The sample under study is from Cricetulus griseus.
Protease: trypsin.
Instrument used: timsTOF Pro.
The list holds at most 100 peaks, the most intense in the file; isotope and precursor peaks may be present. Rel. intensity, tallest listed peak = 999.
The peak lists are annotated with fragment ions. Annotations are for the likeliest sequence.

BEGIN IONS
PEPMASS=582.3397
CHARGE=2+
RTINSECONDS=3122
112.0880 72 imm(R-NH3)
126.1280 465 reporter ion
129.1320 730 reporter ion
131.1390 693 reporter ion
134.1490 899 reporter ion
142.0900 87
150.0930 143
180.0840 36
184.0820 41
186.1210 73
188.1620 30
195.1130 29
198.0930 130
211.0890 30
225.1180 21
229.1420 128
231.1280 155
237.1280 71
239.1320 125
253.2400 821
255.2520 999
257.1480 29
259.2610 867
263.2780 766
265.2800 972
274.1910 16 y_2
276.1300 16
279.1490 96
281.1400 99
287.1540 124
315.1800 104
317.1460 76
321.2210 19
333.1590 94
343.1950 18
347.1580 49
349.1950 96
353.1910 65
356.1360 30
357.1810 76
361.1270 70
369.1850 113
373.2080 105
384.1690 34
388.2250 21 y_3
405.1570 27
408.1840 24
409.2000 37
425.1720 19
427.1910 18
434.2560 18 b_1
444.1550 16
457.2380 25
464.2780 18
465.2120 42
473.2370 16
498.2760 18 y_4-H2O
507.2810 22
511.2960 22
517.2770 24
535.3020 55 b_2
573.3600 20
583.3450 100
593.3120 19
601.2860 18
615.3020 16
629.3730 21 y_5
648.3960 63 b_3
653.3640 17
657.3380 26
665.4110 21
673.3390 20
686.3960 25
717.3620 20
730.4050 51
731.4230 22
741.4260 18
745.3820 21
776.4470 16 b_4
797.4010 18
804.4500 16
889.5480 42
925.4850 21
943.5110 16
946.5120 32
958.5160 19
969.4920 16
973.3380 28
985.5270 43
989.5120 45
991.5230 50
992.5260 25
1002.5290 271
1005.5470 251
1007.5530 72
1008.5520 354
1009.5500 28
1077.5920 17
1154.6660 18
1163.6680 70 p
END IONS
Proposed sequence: [TMTpro]-ETLQNVR (prob. 90%)
Modifications: a TMTpro tag on the N-terminus; Chemical formula: C43[13C]7H87N13[15N]2O16; Calculated monoisotopic mass: 1162.6631 Da; Matched intensity: 26%; Bond coverage: 5 of 6